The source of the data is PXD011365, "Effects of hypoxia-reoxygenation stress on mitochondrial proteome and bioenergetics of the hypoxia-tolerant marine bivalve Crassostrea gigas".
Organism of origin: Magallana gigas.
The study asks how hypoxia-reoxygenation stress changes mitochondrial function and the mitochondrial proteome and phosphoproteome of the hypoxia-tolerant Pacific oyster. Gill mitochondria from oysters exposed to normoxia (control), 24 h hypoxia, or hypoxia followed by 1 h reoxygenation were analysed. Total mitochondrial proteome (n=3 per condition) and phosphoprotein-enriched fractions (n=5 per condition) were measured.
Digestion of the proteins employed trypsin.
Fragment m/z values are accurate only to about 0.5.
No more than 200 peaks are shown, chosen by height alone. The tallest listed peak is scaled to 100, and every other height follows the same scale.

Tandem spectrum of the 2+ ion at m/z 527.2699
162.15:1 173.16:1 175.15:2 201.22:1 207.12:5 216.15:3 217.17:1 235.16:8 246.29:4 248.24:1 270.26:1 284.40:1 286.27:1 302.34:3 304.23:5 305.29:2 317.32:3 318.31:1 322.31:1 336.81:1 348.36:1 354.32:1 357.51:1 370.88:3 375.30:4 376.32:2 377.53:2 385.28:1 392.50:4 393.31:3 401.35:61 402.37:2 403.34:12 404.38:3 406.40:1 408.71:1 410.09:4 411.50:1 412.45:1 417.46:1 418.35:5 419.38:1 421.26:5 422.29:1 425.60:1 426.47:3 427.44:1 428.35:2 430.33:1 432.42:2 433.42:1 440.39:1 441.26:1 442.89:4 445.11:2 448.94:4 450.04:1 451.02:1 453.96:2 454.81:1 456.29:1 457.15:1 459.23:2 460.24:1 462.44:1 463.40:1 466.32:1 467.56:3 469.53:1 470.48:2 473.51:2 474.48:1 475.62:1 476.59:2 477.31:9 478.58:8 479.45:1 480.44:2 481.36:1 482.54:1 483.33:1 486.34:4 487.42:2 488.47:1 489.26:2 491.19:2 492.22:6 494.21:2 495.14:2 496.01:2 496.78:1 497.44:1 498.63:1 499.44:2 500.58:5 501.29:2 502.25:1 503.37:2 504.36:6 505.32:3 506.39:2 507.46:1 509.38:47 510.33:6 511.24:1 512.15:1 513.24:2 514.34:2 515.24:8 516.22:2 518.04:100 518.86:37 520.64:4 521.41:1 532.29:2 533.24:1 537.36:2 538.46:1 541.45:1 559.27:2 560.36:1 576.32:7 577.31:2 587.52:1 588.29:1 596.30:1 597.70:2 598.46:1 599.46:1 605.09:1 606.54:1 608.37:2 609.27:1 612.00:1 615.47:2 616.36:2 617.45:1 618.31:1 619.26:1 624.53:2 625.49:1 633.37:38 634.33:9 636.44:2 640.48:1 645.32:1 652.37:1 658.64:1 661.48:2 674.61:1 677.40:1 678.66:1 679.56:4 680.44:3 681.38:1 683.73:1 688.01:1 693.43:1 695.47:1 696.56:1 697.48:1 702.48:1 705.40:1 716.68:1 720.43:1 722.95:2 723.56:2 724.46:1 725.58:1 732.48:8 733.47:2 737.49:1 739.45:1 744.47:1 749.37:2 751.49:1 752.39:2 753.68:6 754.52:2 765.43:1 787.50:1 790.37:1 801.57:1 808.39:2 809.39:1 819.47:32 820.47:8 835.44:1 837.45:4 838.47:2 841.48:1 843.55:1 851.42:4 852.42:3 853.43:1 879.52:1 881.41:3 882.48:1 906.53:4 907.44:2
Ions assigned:
  175.15 y1 +R
  246.29 y2 +A
  418.35 y4 +TA
  532.29 y5 +N
  633.37 y6 +T
  732.48 y7 +V
  819.47 y8 +S
  906.53 y9 +S
  235.16 b2 +FS
  421.26 b4 +SV
  636.44 b6 +TN
  808.39 b8 +TA
  515.24 y5-17
  304.23 b3-18
  403.34 b4-18
  504.36 b5-18
  207.12 a2
  401.35 y8-18^2 or y4-17
  518.04 precursor-18^2
  404.38 b4-18 iso1
  419.38 y4 iso1
  422.29 b4 iso1
  505.32 b5-18 iso1
  516.22 y5-17 iso1
  634.33 y6 iso1
  733.47 y7 iso1
  809.39 b8 iso1
  820.47 y8 iso1
  907.44 y9 iso1
Likeliest peptide: FSSVTNTAAR
Confidence in the match: 0.99
Modifications: none; Formula: C44H72N14O16; Calculated monoisotopic mass: 1052.5251 Da; Share of listed intensity explained: 47%; Neutral mass: 1052.525 Da; Stretches of unproven order: T7-A8